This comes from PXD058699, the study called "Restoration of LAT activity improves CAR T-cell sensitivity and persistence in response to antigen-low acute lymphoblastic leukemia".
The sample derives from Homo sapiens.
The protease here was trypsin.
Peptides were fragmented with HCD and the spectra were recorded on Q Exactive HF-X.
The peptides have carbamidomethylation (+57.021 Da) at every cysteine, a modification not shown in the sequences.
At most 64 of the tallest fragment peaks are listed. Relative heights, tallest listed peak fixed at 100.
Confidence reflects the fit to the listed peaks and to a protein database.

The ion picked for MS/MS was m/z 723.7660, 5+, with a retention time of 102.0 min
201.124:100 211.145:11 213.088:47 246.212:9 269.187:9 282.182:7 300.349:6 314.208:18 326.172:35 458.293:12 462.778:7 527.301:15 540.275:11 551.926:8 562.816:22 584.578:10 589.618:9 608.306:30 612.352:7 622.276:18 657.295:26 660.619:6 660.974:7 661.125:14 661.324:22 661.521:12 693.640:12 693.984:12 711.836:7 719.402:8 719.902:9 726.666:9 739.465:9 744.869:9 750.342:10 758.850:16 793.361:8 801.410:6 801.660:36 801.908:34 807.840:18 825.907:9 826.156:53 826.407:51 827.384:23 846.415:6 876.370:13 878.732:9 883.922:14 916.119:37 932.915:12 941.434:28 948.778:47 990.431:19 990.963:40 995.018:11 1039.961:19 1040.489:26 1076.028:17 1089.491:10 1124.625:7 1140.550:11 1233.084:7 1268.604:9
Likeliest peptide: SLIPDIK[Label:2H(4)]PLAGQEAVVDLHADDSR[Label:13C(6)]IS[Phospho]EDETER[Label:13C(6)]
Confidence: moderate, 65%
Alternatives: SLIPDIK[Label:2H(4)]PLAGQEAVVDLHADDS[Phospho]R[Label:13C(6)]ISEDETER[Label:13C(6)], very low, 20%
Source protein: Apoptotic chromatin condensation inducer in the nucleus (ACIN1, Q9UKV3)
Protein's organism: Homo sapiens
Measured neutral mass: 3613.794 Da
Ion assignments, taking the likeliest candidate: 540.275 (y4), 657.295 (y10(2+)), 807.840 (y13(2+)), 876.370 (y14(2+)), 584.578 (y14(3+)), 932.915 (y15(2+)), 622.276 (y15(3+)), 990.431 (y16(2+)), 660.619 (y16(3+)), 1039.961 (y17(2+)), 693.640 (y17(3+)), 1089.491 (y18(2+)), 726.666 (y18(3+)), 750.342 (y19(3+)), 793.361 (y20(3+)), 878.732 (y23(3+)), 948.778 (y25(3+)), 661.125 (y29(5+)), 201.124 (b2), 314.208 (b3), 608.306 (y10-H3PO4(2+)), 758.850 (y13-H3PO4(2+)), 827.384 (y14-H3PO4(2+)), 883.922 (y15-H3PO4(2+)), 941.434 (y16-H3PO4(2+)), 990.963 (y17-H3PO4(2+)), 1076.028 (y19-H3PO4(2+)), 1140.550 (y20-H3PO4(2+)), 1233.084 (y22-H3PO4(2+)), 1268.604 (y23-H3PO4(2+)), 211.145 (IP internal), 213.088 (PD internal), 246.212 (IK[Label:2H(4)] internal), 282.182 (PLA internal), 326.172 (IPD internal), 458.293 (PDIK[Label:2H(4)] internal), 661.324 (y29(5+) 13C), 661.521 (y29(5+) 13C2)